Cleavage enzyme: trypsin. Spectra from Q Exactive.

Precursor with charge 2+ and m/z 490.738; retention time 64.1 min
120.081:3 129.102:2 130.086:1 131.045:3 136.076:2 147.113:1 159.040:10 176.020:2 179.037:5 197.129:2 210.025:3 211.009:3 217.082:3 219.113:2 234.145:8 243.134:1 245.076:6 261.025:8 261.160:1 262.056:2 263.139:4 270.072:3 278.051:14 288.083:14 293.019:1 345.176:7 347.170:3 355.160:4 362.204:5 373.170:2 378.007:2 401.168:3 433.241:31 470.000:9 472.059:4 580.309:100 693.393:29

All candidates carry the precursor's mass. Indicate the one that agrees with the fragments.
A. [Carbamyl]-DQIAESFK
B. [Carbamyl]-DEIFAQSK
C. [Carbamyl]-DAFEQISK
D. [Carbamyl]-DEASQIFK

[Carbamyl]-DEIFAQSK, choice B.

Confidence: 85%
Fragment assignments:
580.309	y5
433.241	y4
693.393	y6
288.083	b2
159.040	b1
234.145	y2
345.176	y3-NH3
362.204	y3
270.072	b2-H2O
131.045	a1
347.170	internal FAQ
401.168	b3
120.081	imm F
219.113	internal FA
373.170	a3
129.102	y1-H2O
147.113	y1
261.160	internal IF
130.086	y1-NH3
243.134	internal EI